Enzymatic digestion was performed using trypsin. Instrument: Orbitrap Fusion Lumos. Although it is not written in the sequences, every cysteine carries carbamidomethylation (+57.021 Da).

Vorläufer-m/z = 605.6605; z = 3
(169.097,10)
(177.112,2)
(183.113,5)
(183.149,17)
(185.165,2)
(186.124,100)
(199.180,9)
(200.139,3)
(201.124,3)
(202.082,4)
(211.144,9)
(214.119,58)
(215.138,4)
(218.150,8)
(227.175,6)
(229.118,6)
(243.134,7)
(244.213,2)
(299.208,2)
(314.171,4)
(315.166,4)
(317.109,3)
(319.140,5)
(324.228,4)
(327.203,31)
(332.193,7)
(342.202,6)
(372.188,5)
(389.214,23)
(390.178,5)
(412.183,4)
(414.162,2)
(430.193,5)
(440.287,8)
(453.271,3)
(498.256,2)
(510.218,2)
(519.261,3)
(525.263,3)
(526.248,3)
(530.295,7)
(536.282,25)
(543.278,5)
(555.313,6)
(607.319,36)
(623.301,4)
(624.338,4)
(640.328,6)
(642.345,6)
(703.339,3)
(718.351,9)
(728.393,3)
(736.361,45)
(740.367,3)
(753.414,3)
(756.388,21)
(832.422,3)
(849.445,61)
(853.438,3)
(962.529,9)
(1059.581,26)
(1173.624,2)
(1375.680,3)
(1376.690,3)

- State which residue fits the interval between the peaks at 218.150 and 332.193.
  A gap of 114.043 fits asparagine (N), residue mass 114.043.

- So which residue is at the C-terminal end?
  It is lysine (K).

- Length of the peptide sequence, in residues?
  17 residues in total.

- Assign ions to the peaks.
  218.150 → y2 +AK
332.193 → y3 +N
389.214 → y4 +G
536.282 → y5 +F
607.319 → y6 +A
736.361 → y7 +E
849.445 → y8 +L
962.529 → y9 +L
1059.581 → y10 +P
530.295 → y10++
1173.624 → y11 +N
1375.680 → y13 +DS
214.119 → b2 +NV
327.203 → b3 +I
440.287 → b4 +L
555.313 → b5 +D
642.345 → b6 +S
756.388 → b7 +N
853.438 → b8 +P
200.139 → y2-H2O
201.124 → y2-NH3
315.166 → y3-NH3
372.188 → y4-NH3
718.351 → y7-H2O
832.422 → y8-NH3
624.338 → b6-H2O
186.124 → a2
299.208 → a3
728.393 → a7
183.149 → int(PL-CO)
199.180 → int(IL-CO)
202.082 → int(SN)
211.144 → int(PL)
215.138 → int(LE-CO)
227.175 → int(IL)
229.118 → int(LD)
243.134 → int(LE)
314.171 → int(LEA)
317.109 → int(DSN)
319.140 → int(FGN)
324.228 → int(PLL)
342.202 → int(ILD)
390.178 → int(AFGN)
414.162 → int(DSNP)
430.193 → int(LDSN)
453.271 → int(PLLE)
1376.690 → y13 M+1

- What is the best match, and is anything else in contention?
  NVILDSNPLLEAFGNAK (prob. 99%)

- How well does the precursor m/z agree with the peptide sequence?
  Using the theoretical m/z of 605.6597, one obtains an error of +1.2 ppm.